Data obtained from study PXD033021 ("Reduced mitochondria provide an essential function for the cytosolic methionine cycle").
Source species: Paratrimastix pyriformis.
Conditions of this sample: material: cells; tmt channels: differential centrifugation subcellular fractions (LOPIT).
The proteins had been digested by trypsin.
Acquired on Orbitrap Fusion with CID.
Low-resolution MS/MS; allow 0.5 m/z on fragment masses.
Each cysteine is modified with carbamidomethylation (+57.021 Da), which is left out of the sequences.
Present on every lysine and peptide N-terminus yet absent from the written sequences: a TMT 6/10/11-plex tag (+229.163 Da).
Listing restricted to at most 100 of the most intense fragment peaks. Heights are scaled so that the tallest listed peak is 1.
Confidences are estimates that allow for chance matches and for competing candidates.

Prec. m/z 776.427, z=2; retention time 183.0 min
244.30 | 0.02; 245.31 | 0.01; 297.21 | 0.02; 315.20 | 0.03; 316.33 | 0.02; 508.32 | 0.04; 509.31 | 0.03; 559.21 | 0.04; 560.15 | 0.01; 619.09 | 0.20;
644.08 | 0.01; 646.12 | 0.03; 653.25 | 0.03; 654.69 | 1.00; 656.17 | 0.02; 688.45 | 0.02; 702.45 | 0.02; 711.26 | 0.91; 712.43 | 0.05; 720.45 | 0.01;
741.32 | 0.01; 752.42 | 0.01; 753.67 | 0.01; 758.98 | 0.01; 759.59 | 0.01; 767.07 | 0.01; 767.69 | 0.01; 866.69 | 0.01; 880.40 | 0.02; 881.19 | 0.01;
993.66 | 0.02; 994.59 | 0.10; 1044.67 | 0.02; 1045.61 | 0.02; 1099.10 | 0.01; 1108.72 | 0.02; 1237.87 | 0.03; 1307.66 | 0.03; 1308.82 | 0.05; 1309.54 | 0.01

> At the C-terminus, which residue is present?
Leucine or isoleucine [L/I].

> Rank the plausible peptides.
FMPFQINEALL
Estimated confidence: 0.99

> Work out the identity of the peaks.
508.32: b2+
559.21: y5+
560.15: y5+ isotope
619.09: b8++
880.40: b5+
1307.66: b9+

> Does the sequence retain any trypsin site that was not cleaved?
Missed cleavages: none.

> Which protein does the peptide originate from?
ornithine carbamoyltransferase (PAPYR_1385, A0ABQ8UXT3), residues 245 to 255.

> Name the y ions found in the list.
y5.

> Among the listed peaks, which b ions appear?
b2, b5, b8 and b9.